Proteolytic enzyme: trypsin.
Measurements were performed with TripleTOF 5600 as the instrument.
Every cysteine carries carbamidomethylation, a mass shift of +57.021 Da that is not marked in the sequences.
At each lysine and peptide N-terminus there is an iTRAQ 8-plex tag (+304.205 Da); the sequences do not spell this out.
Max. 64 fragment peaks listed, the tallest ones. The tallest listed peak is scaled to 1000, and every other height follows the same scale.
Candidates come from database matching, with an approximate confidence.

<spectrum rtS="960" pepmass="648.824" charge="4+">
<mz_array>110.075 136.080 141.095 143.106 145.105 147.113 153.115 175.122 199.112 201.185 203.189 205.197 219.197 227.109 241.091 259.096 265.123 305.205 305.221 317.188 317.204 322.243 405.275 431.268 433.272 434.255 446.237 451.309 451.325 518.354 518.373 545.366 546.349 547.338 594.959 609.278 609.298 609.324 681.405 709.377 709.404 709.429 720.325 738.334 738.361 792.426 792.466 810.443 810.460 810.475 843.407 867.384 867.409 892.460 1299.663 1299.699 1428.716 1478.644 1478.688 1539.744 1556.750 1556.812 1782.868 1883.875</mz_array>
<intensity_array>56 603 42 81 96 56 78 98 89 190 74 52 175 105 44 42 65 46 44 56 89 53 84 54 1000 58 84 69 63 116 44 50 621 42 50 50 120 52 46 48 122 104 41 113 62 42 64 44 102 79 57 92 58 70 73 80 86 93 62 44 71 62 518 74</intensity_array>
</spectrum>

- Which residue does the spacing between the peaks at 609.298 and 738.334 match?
  With a residue mass of 129.043, glutamate (E) matches the gap of 129.036.

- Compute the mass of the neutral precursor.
  Mass (neutral) 2591.267 Da, computed as (m/z − 1.00728) × 4.

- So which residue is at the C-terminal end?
  Arginine, R.

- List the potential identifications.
  QLYTPEQEKEEYEAAR (0.99)

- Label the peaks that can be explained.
  b1 (433.27); b2 (546.35); y12 (1782.87); y5 (609.30); a2 (518.35); y6 (738.33); b3 (709.43); b4 (810.46); y1 (175.12); y7 (867.38); y9 (1428.72); y4 (446.24); a1 (405.28); y8 (1299.70); b4-H2O (792.47); y10 (1556.81); y11++ (843.41); y3 (317.19); y12+++ (594.96); y10-NH3 (1539.74); y6-H2O (720.33)

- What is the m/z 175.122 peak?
  The ion y1 accounts for m/z 175.122: the last residue (R), charge 1+.

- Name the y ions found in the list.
  y1, y3, y4, y5, y6, y7, y8, y9, y10, y11 and y12.

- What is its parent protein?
  Uncharacterized protein (Ahy_B03g062802, A0A444ZVR5), residues 240 to 255.